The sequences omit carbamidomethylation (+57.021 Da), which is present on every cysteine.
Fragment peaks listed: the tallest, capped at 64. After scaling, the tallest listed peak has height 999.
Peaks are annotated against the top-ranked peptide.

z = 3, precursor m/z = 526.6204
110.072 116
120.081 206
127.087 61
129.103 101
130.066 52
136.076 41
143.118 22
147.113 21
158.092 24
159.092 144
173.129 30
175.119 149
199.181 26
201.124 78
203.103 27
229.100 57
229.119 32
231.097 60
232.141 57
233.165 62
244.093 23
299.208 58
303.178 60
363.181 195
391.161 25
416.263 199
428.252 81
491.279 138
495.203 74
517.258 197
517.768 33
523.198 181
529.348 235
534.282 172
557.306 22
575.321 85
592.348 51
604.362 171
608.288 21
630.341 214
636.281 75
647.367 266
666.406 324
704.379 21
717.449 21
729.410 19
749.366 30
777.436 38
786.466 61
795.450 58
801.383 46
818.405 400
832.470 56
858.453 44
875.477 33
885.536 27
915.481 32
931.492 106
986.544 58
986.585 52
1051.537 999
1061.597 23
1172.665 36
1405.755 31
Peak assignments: y1 +R 175.12, y2 +G 232.14, y3 +M 363.18, y4 +K[Carbamyl] 534.28, y5 +L 647.37, y7 +DI 875.48, b3 +KAV 299.21, b4 +E 428.25, b5 +F 575.32, b7 +QD 818.41, b8 +I 931.49, y1-17 158.09, y4-17 517.26, y5-17 630.34, y7-17 858.45, b5-18 557.31, b7-17 801.38, internal FQD 391.16, F immonium 120.08
Peptide: KAVEFQDILK[Carbamyl]MGR
Probability correct: 0.90
Modifications: carbamylation on K10
Molecular formula: C69H116N20O20S
Theoretical neutral mass: 1576.8395 Da
Precursor mass error: -0.1 ppm
Share of listed intensity explained: 37%
Bonds covered: 10 of 12
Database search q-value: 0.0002
Neutral mass: 1576.839 Da
Stretches of unproven order: K1-V3

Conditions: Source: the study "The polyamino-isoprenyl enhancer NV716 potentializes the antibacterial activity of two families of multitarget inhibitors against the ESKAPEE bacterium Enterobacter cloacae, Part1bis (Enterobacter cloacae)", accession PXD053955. The sample comes from Enterobacter cloacae. Experimental condition: strain: ATCC 23355; material: cell lysate; extract: streptavidin enrichment of click-labelled proteins. For digestion, trypsin was used. Spectra were acquired on Q Exactive Plus. The peak lists were processed by MaxQuant, which moves fragments of known charge to their 1+ m/z.